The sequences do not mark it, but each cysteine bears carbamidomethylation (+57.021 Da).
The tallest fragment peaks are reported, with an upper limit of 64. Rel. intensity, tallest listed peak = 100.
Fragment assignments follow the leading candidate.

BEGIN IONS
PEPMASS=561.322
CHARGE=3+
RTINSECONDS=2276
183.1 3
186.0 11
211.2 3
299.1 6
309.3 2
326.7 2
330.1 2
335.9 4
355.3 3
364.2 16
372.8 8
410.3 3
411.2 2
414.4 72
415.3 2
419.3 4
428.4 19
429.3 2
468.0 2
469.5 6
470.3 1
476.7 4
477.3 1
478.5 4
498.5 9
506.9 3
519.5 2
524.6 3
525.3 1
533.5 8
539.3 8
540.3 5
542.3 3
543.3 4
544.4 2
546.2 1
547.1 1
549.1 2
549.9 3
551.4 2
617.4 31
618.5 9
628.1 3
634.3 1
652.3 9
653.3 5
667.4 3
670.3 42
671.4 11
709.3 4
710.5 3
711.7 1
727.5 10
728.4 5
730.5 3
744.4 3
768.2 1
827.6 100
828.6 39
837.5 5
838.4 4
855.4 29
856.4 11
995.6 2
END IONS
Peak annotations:
mz,ion
617.4,y5
730.5,y6 +L
827.6,y7 +P
414.4,y7²⁺
478.5,y8²⁺ +Q
506.9,y9²⁺ +G
628.1,y11²⁺ +EL
299.1,b3 +QVA
670.3,b6 +EEL
727.5,b7 +G
364.2,b7²⁺
855.4,b8 +Q
533.5,b10²⁺ +PL
498.5,y9-NH3²⁺
211.2,b2-NH3
410.3,b4-H2O
539.3,b5-H2O
652.3,b6-H2O
355.3,b7-H2O²⁺
837.5,b8-H2O
419.3,b8-H2O²⁺
428.4,b8²⁺ or b4
618.5,y5 isotope
671.4,b6 isotope
728.4,b7 isotope
828.6,y7 isotope
856.4,b8 isotope
Rank 1: QVAEELGQPLPLFIK
Confidence: very strong, 99%
Other possibilities: none found
Theoretical neutral mass: 1680.9451 Da | Share of listed intensity explained: 81% | Bonds covered: 7 of 14 | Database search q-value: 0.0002 | From protein: Galactofuranosyltransferase GlfT2 (glfT2, O53585) | Location: 355-369

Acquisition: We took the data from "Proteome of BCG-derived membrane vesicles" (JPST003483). Source species: Mycobacterium tuberculosis variant bovis BCG. The proteomes of membrane vesicles (extracellular vesicles) from Mycobacterium bovis BCG were compared between two culture conditions: static culture in Sauton's medium, used for vaccine production, and planktonic culture in Mueller-Hinton II broth. Two samples came from each condition. The sample: strain: BCG; material: membrane vesicles; extract: SDS-PAGE in-gel tryptic digest. Protein digestion was performed with trypsin. The mass spectrometer was LTQ Orbitrap Velos Pro. MS2 resolution: low (0.5 m/z tolerance).